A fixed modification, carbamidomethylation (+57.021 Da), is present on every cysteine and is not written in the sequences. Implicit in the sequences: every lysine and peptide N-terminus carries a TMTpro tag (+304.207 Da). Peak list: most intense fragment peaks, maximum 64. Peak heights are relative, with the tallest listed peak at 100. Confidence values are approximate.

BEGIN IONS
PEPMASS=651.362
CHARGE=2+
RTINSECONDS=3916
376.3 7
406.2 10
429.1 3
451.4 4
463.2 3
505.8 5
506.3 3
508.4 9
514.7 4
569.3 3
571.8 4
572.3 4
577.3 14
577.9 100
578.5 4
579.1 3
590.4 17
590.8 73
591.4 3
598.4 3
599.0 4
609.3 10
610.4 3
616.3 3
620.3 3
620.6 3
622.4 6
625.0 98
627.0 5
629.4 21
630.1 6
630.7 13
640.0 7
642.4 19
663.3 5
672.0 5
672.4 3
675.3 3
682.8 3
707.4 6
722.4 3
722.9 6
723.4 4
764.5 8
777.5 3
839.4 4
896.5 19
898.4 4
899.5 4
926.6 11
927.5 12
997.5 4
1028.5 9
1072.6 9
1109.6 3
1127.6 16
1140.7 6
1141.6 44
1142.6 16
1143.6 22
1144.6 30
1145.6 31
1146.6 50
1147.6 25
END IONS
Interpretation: TGPFGYTVR (probable, 90%)
Mods: only the fixed ones; Calculated monoisotopic mass: 1300.7100 Da; Share of listed intensity explained: 14%; Bond coverage: 7 of 8; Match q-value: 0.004
Fragment annotation: 839.4 [y7+], 896.5 [y8+], 406.2 [b1+], 707.4 [b4+], 764.5 [b5+], 927.5 [b6+], 1028.5 [b7+], 1127.6 [b8+], 577.3 [y5-H2O+], 1109.6 [b8-H2O+], 642.4 [p-H2O++]

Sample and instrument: Source organism: Streptomyces formicae. Conditions of this sample: material: whole-cell biomass; medium: SFM agar; time: 5 days growth. Digestion enzyme: trypsin. The instrument in this experiment was Orbitrap Eclipse; ions were fragmented by CID. MS2 resolution: low (0.5 m/z tolerance).